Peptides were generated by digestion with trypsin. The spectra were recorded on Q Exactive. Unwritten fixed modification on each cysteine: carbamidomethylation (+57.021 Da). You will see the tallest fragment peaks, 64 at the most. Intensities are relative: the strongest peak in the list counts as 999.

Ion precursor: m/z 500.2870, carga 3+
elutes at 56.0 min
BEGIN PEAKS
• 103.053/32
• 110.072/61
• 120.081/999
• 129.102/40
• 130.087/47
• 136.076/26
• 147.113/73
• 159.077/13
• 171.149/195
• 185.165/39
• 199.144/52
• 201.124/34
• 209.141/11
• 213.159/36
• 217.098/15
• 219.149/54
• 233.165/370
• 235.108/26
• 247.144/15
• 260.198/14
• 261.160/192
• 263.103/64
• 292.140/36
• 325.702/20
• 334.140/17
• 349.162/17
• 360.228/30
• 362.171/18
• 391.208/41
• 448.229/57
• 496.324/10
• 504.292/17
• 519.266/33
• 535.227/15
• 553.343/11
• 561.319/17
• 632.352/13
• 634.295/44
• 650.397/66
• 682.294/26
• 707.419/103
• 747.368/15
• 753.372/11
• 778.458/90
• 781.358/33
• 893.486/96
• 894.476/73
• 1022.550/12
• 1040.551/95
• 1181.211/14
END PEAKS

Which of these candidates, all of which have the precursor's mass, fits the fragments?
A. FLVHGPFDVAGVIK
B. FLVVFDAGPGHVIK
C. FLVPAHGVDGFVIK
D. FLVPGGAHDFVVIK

Which one? B, FLVVFDAGPGHVIK. b and y ions matched to peaks: 4 for A, 12 for B, 4 for C and 4 for D.

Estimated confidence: firm, 99%
Interpreted peaks: 110.072 [Imm-H]; 120.081 [Imm-F]; 129.102 [y1-18]; 130.087 [y1-17]; 147.113 [y1]; 171.149 [internal-VV-28]; 185.165 [internal-LV-28]; 199.144 [internal-VV]; 213.159 [internal-LV]; 219.149 [internal-VF-28]; 233.165 [a2]; 235.108 [internal-FD-28]; 247.144 [internal-VF]; 260.198 [y2]; 261.160 [b2]; 263.103 [internal-FD]; 292.140 [internal-PGH]; 325.702 [y6(2+)]; 334.140 [internal-FDA]; 349.162 [internal-GPGH]; 360.228 [b3]; 362.171 [internal-VFD]; 391.208 [internal-PGHV]; 496.324 [y4]; 504.292 [internal-PGHVI]; 553.343 [y5]; 650.397 [y6]; 707.419 [y7]; 778.458 [y8]; 893.486 [y9]; 1022.550 [y10-18]; 1040.551 [y10]